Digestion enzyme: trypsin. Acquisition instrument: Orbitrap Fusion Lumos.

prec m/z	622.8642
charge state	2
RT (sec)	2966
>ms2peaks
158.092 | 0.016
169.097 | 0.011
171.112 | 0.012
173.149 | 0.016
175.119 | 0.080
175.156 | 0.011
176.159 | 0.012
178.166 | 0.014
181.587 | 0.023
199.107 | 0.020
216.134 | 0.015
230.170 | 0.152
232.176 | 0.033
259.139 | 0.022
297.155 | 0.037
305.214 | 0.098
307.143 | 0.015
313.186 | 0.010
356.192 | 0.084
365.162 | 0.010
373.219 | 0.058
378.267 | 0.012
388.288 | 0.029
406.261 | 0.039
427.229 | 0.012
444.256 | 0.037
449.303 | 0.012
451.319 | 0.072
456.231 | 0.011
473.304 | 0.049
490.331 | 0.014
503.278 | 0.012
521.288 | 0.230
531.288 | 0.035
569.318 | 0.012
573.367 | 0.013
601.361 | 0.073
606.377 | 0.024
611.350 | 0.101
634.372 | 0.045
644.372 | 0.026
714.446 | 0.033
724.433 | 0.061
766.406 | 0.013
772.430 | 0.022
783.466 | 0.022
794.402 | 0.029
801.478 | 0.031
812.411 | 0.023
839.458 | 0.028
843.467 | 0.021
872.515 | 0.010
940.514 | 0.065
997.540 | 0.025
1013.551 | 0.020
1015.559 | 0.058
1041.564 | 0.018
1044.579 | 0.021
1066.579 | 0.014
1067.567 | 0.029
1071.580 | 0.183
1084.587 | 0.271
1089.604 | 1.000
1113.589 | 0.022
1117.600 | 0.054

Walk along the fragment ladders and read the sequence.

The neutral mass is 1243.714 Da for the 2+ precursor at m/z 622.8642.

With water plus a proton (19.018) as the starting point, the y ladder from the C-terminus reads:
y1 175.119: +156.101 = R
y3 373.219: +198.100 = a gap, perhaps P + T
y4 444.256: +71.037 = A
y5 531.288: +87.032 = S
y6 644.372: +113.084 = L/I
y7 772.430: +128.058 = Q
y8 843.467: +71.037 = A
Last y ion to whole peptide (MH+): 401.25 = P with the terminal +304.21

b-ion series, N-terminus onward, starting at 1.007 (a proton):
b2 473.304: +472.297 = a gap, perhaps A + P, after taking off the terminal +304.21
b3 601.361: +128.057 = Q
b4 714.446: +113.085 = L/I
b5 801.478: +87.032 = S
b6 872.515: +71.037 = A
Step from the final b ion to the whole peptide (MH+ - H2O): 354.20 = a gap (residues unknown)

Putting the steps together: [+304.2071]-PAQLSA<gap 198.100>R. This is not a full sequence. Leu and Ile weigh the same, so both are written L.

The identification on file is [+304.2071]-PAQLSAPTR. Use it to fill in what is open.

Gap 198.100 -> PT (198.100)
The peptide's calculated mass is 1243.721 Da.

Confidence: 0.90
Fragment ions: y1 (175.119), y3 (373.219), y4 (444.256), y5 (531.288), y6 (644.372), y7 (772.430), y8 (843.467), b2 (473.304), b3 (601.361), b4 (714.446), b5 (801.478), b6 (872.515), y1-NH3 (158.092), y2-NH3 (259.139), y3-NH3 (356.192), y4-NH3 (427.229), b5-H2O (783.466), a3 (573.367), intact tag (305.214)